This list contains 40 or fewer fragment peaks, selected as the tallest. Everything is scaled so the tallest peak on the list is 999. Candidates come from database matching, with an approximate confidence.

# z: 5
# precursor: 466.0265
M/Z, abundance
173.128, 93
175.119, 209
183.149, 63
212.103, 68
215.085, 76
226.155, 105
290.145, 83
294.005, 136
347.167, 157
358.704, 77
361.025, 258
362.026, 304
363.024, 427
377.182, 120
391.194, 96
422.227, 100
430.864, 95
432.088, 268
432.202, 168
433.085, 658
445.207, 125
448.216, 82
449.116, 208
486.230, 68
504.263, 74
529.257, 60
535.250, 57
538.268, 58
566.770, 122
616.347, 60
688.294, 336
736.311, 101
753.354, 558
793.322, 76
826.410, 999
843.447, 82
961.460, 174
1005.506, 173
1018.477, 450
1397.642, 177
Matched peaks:
m/z 175.119: y1
m/z 347.167: y2
m/z 448.216: y3
m/z 535.250: y4
m/z 793.322: y6
m/z 1018.477: y8
m/z 566.770: y9^2
m/z 843.447: b8
m/z 422.227: b8^2
m/z 538.268: b10-18^2
m/z 173.128: a2
Matches:
- VTGHHTPLYSTNPKEESTD(+57.02)R	0.30

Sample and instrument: The sample comes from Flavobacterium johnsoniae. Experimental condition: strain: CJ1827 (streptomycin-resistant derivative of ATCC 17061); material: cell lysate; medium: Casitone Yeast Extract (CYE); extract: anti-GFP co-immunoprecipitation after DSSO cross-linking. Digestion was done with trypsin. The spectra were recorded on Q Exactive Plus. Where isotope peaks gave a fragment's charge, it was converted to its singly charged m/z.